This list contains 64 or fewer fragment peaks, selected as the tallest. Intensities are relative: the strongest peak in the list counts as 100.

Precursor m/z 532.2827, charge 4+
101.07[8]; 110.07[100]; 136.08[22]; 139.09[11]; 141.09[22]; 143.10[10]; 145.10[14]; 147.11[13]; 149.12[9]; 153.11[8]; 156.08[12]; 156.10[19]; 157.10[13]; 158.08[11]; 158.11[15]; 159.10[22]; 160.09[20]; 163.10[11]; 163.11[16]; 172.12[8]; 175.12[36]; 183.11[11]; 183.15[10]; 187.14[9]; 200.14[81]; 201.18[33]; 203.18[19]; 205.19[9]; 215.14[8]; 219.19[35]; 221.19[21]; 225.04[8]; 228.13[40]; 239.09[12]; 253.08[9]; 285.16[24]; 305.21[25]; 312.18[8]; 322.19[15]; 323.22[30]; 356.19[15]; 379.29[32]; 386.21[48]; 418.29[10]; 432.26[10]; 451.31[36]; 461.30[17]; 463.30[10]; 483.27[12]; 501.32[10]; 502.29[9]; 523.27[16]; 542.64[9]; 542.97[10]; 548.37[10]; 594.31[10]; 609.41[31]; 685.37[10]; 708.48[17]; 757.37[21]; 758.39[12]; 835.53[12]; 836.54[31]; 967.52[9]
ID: FDTHPK[+304.2054]EPIYAHPNR (0.99)
Theoretical neutral mass: 2125.1012 Da | Backbone bonds with an ion: 6 of 14 | Protein's organism: Penaeus vannamei | Residues the ladder does not order: F1-H4, P5-I9, P13-N14
Matched peaks:
175.12	y1 +R
386.21	y3 +PN
523.27	y4 +H
594.31	y5 +A
757.37	y6 +Y
542.64	y11+++
685.37	b9++
758.39	b10-NH3++
110.07	H immonium
136.08	Y immonium
542.97	y11+++ iso1

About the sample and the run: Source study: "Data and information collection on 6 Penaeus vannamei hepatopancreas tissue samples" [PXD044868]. Species sampled: Penaeus vannamei. Recorded for this sample: material: hepatopancreas; treatment: white spot syndrome virus infection; time: 12 h post infection. Proteolysis: trypsin. Instrument: Q Exactive HF.